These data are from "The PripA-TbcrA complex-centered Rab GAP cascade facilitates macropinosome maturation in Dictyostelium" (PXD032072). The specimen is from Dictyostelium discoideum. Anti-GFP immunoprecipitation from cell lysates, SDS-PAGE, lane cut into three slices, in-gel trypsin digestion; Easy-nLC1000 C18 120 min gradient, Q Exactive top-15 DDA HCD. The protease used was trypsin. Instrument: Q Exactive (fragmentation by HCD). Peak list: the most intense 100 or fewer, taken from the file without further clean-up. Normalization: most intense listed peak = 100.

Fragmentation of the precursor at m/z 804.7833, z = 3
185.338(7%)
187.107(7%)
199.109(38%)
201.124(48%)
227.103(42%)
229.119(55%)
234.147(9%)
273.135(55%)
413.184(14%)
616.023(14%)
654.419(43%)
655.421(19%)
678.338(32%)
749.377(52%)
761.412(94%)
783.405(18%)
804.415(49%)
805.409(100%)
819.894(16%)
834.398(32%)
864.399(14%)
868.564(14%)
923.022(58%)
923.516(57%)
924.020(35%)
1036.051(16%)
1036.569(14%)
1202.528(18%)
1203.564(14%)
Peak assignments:
a(2) 201.124
b(2) 229.119
y(6) 654.419
y(6) isotope 655.421
y(8) 868.564
y(17)++ 923.022
y(17)++ isotope 923.516
y(17)++ 2nd isotope 924.020
y(19)++ 1036.051
Top hit: DLIPEPNSVTNNHIITPPTVIK - 60% / none of these - 40%
Neutral mass: 2411.328 Da